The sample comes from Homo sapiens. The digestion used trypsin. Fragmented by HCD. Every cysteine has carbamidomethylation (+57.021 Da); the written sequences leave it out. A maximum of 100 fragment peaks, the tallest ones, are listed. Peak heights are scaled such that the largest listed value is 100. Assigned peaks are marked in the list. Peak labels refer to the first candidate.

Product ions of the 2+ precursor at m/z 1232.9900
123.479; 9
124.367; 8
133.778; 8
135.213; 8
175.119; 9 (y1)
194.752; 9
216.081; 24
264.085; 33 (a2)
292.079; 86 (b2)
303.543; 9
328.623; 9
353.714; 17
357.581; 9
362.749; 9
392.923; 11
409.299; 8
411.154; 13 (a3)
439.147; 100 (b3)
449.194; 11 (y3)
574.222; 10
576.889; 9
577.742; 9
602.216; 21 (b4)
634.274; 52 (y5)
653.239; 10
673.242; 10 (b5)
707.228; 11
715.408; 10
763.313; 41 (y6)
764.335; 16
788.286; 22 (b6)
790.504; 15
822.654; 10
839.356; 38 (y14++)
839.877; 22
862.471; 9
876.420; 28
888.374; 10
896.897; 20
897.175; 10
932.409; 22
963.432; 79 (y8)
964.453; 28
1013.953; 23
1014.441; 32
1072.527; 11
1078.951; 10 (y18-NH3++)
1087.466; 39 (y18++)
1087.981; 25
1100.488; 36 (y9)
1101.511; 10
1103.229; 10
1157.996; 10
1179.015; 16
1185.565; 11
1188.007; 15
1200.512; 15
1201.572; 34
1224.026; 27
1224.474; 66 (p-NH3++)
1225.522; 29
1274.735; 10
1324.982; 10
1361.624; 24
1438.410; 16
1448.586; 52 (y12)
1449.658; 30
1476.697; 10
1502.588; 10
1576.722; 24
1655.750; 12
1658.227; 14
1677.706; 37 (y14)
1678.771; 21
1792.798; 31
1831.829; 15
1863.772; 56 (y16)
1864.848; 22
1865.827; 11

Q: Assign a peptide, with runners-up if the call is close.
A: CMFYADTQSCTHSLQ[+0.9840]GQNCR
Estimated probability: 98%
Not ruled out: none

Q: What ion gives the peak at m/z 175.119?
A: Ion: y1. m/z: 175.119. Corresponds to the last residue (R), charge 1+.